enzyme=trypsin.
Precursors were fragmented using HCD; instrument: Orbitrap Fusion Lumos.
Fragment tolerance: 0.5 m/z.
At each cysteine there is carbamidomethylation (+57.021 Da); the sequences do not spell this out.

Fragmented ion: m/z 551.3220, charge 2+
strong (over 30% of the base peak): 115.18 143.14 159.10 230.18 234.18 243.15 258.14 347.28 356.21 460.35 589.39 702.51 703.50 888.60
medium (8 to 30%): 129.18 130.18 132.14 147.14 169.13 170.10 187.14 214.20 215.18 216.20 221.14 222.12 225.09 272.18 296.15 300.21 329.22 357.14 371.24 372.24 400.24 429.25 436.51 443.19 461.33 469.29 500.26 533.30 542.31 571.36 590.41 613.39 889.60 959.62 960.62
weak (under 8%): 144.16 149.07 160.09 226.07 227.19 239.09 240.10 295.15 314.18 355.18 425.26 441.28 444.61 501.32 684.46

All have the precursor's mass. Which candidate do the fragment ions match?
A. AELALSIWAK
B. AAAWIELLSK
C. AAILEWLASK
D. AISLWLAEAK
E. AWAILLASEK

B, peptide AAAWIELLSK. Matched b and y ions stand at 2 for A, 13 for B, 5 for C, 5 for D and 3 for E.

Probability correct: 0.99
Fragment ions: a2 (115.18) | y1-H2O (129.18) | y1-NH3 (130.18) | b2 (143.14) | y1 (147.14) | imm. W (159.10) | b3 (214.20) | y2-H2O (216.20) | y2 (234.18) | y5^2 (295.15) | y3 (347.28) | a4 (372.24) | b4 (400.24) | y4 (460.35) | y4+i (461.33) | precursor-H2O^2 (542.31) | y5-H2O (571.36) | y5 (589.39) | y5+i (590.41) | y6-H2O (684.46) | y6 (702.51) | y6+i (703.50) | y7 (888.60) | y7+i (889.60) | y8 (959.62) | y8+i (960.62)